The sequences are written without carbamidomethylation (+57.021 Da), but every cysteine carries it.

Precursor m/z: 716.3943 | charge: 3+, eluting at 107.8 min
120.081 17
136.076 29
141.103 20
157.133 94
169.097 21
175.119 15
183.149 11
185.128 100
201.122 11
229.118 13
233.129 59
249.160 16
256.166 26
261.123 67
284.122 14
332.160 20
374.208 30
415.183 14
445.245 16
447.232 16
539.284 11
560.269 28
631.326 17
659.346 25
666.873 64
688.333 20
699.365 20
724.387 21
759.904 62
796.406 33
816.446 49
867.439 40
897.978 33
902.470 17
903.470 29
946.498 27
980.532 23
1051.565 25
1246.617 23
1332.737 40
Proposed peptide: AIAPYIADPALAIAHGENALR - 80%; or AIAPYIADPALALAHGENALR - 20%
The I/L forms fit the peaks equally well.
What each peak is for the first candidate: 185.128 [b_2] | 157.133 [a_2] | 261.123 [internal PY] | 666.873 [y_13^2] | 759.904 [y_15^2] | 233.129 [internal PY-28] | 816.446 [y_16^2] | 1332.737 [y_13] | 867.439 [y_8] | 796.406 [y_7] | 897.978 [y_17^2] | 374.208 [internal PYI] | 136.076 [imm Y] | 560.269 [internal PYIAD] | 946.498 [y_18^2] | 256.166 [b_3] | 659.346 [y_6] | 1051.565 [y_10] | 980.532 [y_9] | 724.387 [y_14^2] | 169.097 [internal AP] | 141.103 [internal AP-28] | 332.160 [internal APY] | 445.245 [internal IAPY] | 175.119 [y_1] | 284.122 [internal ADP]

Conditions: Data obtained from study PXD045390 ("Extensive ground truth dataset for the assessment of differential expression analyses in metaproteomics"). Peptides were produced with trypsin as the protease. Note that the data were acquired on Orbitrap Exploris 480 with HCD fragmentation.